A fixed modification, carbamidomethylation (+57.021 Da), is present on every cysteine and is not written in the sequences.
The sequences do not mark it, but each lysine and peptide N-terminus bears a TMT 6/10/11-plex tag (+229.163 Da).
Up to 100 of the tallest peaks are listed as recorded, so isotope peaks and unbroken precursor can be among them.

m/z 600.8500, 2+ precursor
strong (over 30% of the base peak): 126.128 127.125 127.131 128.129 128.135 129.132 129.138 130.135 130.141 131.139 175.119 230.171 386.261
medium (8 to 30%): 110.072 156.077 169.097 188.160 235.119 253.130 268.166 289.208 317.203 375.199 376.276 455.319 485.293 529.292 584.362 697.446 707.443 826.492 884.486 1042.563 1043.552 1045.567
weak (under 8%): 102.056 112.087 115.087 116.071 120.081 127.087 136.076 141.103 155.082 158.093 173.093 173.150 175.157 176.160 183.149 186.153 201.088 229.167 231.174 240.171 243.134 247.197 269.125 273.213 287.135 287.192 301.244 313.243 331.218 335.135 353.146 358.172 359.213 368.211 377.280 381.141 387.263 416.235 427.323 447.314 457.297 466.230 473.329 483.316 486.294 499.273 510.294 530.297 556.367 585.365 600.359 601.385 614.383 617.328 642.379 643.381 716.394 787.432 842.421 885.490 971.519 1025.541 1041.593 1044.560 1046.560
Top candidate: SPAVLEAER
Est. probability: 90%
Monoisotopic mass: 1199.6713 Da
Share of listed intensity explained: 70%
Bonds covered: 7 of 8
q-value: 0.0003
Protein match: Activator of 90 kDa heat shock protein ATPase homolog 2 (Ahsa2, Q8N9S3)
Location: 231-239
Protein's organism: Mus musculus
Ion assignments: 102.06: E immonium, 112.09: R-17 immonium, 126.13: reporter ion, 127.13: reporter ion, 127.13: reporter ion, 128.13: reporter ion, 128.14: reporter ion, 129.13: reporter ion, 129.14: reporter ion, 130.14: reporter ion, 130.14: reporter ion, 131.14: reporter ion, 158.09: y1-17, 175.12: y1, 230.17: whole tag, 231.17: whole tag isotope, 268.17: internal PAV, 287.14: y2-17, 289.21: a1, 317.20: b1, 358.17: y3-17, 375.20: y3, 386.26: a2, 387.26: a2 isotope, 457.30: a3, 485.29: b3, 486.29: b3 isotope, 510.29: internal PAVLE, 556.37: a4, 584.36: b4, 585.37: b4 isotope, 617.33: y5, 697.45: b5, 716.39: y6, 787.43: y7, 826.49: b6, 884.49: y8, 885.49: y8 isotope

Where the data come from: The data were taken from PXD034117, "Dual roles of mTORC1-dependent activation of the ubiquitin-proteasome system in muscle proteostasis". The sample was sourced from Mus musculus. The sample: material: skeletal muscle. The protease here was trypsin. Analysis was carried out on Q Exactive HF.